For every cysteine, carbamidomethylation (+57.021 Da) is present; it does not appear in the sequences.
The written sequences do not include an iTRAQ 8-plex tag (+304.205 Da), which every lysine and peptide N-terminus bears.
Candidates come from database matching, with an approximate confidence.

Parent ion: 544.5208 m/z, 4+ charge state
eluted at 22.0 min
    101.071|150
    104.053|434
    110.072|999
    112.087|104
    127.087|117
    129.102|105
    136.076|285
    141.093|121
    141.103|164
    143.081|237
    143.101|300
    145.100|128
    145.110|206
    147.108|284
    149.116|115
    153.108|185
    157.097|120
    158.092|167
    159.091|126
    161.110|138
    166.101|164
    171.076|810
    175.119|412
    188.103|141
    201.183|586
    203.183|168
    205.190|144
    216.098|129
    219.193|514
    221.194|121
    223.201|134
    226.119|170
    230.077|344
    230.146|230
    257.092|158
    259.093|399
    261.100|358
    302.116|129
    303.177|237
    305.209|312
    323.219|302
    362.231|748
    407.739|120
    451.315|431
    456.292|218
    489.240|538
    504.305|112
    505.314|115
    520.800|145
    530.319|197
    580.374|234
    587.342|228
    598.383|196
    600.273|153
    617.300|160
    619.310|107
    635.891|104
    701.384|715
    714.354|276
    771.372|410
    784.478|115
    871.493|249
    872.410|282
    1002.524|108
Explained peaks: y1 +R at 175.119; y3 +AG at 303.177; y5 +GE at 489.240; y6 +Q at 617.300; y7 +P at 714.354; y8 +G at 771.372; y9 +T at 872.410; b1 +G at 362.231; b3 +PA at 530.319; b4 +G at 587.342; b5 +N at 701.384; b7 +IG at 871.493; b8 +M at 1002.524; y1-NH3 at 158.092; y6-NH3 at 600.273; internal-PAG at 226.119; internal-PGM(+15.99) at 302.116; immonium Q at 101.071; immonium M at 104.053; immonium R-NH3 at 112.087; tag ion at 305.209
Likeliest peptide: GPAGNIGMPGM(+15.99)TGPQGEAGR [0.75]; alternatively GPAGNIGM(+15.99)PGMTGPQGEAGR [0.20]
The fragments leave the site open.
Taxon: Ctenopharyngodon idella
Measured neutral mass: 2174.054 Da

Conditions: The peptides come from proteins digested with trypsin. MS used: Q Exactive.